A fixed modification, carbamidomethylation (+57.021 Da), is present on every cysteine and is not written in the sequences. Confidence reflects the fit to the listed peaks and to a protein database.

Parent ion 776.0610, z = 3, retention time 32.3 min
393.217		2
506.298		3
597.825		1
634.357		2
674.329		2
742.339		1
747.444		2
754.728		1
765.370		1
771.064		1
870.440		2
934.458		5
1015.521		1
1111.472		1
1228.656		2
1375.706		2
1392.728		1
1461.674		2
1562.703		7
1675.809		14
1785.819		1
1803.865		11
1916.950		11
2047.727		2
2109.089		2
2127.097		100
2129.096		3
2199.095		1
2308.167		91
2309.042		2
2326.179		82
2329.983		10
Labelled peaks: 934.46 = y8+, 1461.67 = y13+, 1675.81 = y15+ +LT, 1803.87 = y16+ +Q, 1916.95 = y17+ +L, 1015.52 = y18++ +I, 2127.10 = y19+ +P, 1392.73 = b13+, 2109.09 = y19-H2O+, 393.22 = b4-NH3+, 506.30 = b5-NH3+, 634.36 = b6-NH3+, 747.44 = b7-NH3+, 1375.71 = b13-NH3+, 754.73 = precursor-CH4SO+++, 2326.18 = precursor+
What it could be:
1. QAPILQLTDGHAFPESM[Oxidation]DIVK: 90%
Elemental formula: C103H164N26O33S | Precursor error: -2.7 ppm | Backbone bonds with an ion: 7 of 20 | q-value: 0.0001 | Order not shown by the fragments: Q1-A2, L7-T8, D9-F13, P14-K21

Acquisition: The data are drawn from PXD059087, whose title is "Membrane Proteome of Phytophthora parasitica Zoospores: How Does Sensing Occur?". The sample was taken from Phytophthora nicotianae. Recorded for this sample: material: zoospore flagella membrane fraction; time: zoospore stage; medium: V8 liquid medium, then 2% water agar for 7 days, zoospores released in water; extract: membrane-enriched (Mem-PER), SDS-PAGE gel band in-gel tryptic digest. Proteolytic enzyme: trypsin. The peptides were measured on timsTOF Pro.